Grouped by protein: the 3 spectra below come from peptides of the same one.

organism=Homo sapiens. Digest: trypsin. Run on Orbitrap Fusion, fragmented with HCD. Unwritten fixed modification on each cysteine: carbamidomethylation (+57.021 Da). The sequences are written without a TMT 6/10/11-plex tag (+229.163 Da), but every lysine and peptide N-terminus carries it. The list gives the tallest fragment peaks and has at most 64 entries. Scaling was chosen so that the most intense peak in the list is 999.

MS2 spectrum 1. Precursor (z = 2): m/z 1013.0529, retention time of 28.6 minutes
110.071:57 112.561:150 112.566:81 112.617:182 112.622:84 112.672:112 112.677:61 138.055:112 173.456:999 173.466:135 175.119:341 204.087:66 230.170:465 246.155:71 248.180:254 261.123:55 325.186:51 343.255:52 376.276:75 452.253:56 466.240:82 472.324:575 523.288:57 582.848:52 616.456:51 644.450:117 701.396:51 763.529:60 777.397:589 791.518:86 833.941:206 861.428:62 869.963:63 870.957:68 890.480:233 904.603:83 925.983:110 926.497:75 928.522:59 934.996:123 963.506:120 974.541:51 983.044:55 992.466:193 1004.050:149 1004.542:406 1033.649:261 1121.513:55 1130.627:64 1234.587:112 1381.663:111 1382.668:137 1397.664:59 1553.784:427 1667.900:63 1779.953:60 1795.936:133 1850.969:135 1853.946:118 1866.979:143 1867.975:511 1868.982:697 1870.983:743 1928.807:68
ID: GKFLEMCNDLLAR
Conf.: 0.99
Explained peaks:
* 175.12 = y1
* 246.16 = y2
* 472.32 = y4
* 701.40 = y6
* 861.43 = y7
* 992.47 = y8
* 1121.51 = y9
* 1234.59 = y10
* 1381.66 = y11
* 869.96 = y12^2
* 644.45 = b2
* 791.52 = b3
* 904.60 = b4
* 1033.65 = b5
* 582.85 = b6^2
* 1553.78 = b9
* 777.40 = b9^2
* 833.94 = b10^2
* 1779.95 = b11
* 890.48 = b11^2
* 616.46 = a2
* 763.53 = a3
* 1004.05 = prec-18^2
* 1004.54 = prec-17^2
* 230.17 = whole tag
* 1382.67 = y11+i

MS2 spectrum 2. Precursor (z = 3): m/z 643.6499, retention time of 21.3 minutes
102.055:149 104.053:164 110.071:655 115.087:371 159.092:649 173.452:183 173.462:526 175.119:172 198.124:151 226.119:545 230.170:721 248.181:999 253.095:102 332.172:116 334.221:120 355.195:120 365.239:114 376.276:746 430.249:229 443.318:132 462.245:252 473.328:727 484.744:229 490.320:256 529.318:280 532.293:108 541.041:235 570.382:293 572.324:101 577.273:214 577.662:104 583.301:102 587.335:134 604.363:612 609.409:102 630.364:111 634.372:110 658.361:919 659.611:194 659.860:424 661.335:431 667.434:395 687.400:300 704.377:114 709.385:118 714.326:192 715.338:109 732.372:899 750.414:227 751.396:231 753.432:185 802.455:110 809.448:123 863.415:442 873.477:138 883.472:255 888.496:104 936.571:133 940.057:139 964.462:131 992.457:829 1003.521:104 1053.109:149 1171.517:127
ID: STNEAMEWM(+15.99)NNK
Conf.: 0.99
Explained peaks:
* 376.28 = y1
* 490.32 = y2
* 604.36 = y3
* 751.40 = y4
* 532.29 = b3
* 661.34 = b4
* 732.37 = b5
* 863.42 = b6
* 992.46 = b7
* 587.34 = y3-17
* 687.40 = y4-64
* 873.48 = y5-64
* 704.38 = a5
* 964.46 = a7
* 102.06 = immonium E
* 104.05 = immonium M
* 159.09 = immonium W
* 230.17 = whole tag

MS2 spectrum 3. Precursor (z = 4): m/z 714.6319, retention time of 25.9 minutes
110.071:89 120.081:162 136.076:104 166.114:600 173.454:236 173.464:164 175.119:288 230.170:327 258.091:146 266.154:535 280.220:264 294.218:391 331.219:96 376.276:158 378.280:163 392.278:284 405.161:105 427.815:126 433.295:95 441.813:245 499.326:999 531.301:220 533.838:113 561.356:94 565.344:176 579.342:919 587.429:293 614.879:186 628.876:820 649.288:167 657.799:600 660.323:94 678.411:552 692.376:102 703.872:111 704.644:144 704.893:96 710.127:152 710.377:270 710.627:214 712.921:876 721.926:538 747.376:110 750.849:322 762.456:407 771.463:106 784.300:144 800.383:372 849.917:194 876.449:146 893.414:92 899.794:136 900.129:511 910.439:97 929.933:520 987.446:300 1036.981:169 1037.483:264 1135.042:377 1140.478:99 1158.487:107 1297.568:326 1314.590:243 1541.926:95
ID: KPVVDCVVSVPCFYTDAERR
Conf.: 0.99
Explained peaks:
* 175.12 = y1
* 331.22 = y2
* 166.11 = y2^2
* 531.30 = y4
* 266.15 = y4^2
* 747.38 = y6
* 910.44 = y7
* 1314.59 = y10
* 657.80 = y10^2
* 750.85 = y12^2
* 800.38 = y13^2
* 849.92 = y14^2
* 929.93 = y15^2
* 987.45 = y16^2
* 1036.98 = y17^2
* 1135.04 = y19^2
* 587.43 = b1
* 294.22 = b1^2
* 392.28 = b3^2
* 441.81 = b4^2
* 499.33 = b5^2
* 579.34 = b6^2
* 628.88 = b7^2
* 678.41 = b8^2
* 721.93 = b9^2
* 1541.93 = b10
* 771.46 = b10^2
* 893.41 = y7-17
* 1297.57 = y10-17
* 649.29 = y10-17^2
* 433.30 = b4-17^2
* 712.92 = b9-18^2
* 762.46 = b10-18^2
* 710.13 = prec-18^4
* 710.38 = prec-17^4
* 258.09 = internal-PC
* 405.16 = internal-PCF
* 784.30 = internal-PCFYTD
* 120.08 = immonium F
* 136.08 = immonium Y
* 230.17 = whole tag
* 710.63 = prec-17^4+i
* 1037.48 = y17^2+i

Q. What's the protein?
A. Heat shock 70 kDa protein 4 (HSPA4, P34932).

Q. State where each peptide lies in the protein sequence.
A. KPVVDCVVSVPCFYTDAERR (135-154), GKFLEMCNDLLAR (304-316), STNEAMEWMNNK (737-748).

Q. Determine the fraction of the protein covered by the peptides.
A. Residues covered: 45; residues in the protein: 840; coverage: 5%.